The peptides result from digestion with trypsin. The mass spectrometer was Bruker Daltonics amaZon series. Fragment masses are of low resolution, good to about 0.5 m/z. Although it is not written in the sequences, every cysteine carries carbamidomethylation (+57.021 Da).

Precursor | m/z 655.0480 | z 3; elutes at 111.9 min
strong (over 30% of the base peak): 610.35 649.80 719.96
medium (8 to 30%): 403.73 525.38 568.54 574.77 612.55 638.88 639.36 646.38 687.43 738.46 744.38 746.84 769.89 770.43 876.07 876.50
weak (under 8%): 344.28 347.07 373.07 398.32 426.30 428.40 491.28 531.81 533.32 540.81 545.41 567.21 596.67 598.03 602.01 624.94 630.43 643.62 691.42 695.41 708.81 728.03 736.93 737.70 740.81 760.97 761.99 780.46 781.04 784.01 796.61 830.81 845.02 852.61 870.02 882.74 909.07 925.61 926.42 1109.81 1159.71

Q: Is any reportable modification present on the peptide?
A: None to report.

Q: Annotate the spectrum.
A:
ion	m/z
a4	398.32
b4	426.30
y4	491.28
b5	525.38
b12++	610.35
b13++	639.36
y6 or b14++	687.43
y13++	691.42
y14++	719.96
b15++	736.93
b7	738.46
y7	744.38
y15++	769.89
b16++	780.46
y17++	876.07
b18++	909.07

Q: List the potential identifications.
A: VLNVVGRPVDGLGPVSQEK
Confidence in the match: 99%

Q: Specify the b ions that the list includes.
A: b4, b5, b7, b12, b13, b15, b16 and b18.

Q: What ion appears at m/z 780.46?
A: The peak at m/z 780.46 is the ion b16++, which here means the first 16 residues (VLNVVGRPVDGLGPVS), charge 2+.